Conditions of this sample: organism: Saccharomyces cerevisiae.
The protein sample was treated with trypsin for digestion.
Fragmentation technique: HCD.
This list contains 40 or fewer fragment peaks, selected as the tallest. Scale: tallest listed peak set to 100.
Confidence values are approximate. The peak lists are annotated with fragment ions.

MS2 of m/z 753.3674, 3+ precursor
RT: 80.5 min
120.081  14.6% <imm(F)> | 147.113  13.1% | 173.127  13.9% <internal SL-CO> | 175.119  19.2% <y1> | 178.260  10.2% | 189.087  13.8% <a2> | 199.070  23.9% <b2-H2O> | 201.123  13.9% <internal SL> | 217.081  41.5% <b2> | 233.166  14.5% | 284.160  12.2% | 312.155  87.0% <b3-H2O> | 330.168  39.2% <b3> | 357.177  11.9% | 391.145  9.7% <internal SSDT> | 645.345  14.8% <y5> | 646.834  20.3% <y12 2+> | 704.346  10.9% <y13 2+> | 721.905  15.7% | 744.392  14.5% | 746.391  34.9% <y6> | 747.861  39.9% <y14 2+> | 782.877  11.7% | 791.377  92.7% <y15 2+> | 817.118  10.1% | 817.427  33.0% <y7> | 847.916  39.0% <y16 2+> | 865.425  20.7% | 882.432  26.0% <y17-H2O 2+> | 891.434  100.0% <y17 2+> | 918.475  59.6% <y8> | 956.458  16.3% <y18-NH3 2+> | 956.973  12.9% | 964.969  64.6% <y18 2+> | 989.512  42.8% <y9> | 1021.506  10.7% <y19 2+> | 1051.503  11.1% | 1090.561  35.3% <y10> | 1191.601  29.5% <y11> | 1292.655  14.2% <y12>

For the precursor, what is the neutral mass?
That works out to 2257.080 Da: (m/z − 1.00728) × 3.

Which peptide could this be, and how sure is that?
{"DTLFSLSSDTTTATATNNNKR": "confident, 99%"}

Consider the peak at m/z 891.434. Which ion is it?
The ion y17 2+ accounts for m/z 891.434: the last 17 residues (SLSSDTTTATATNNNKR), charge 2+.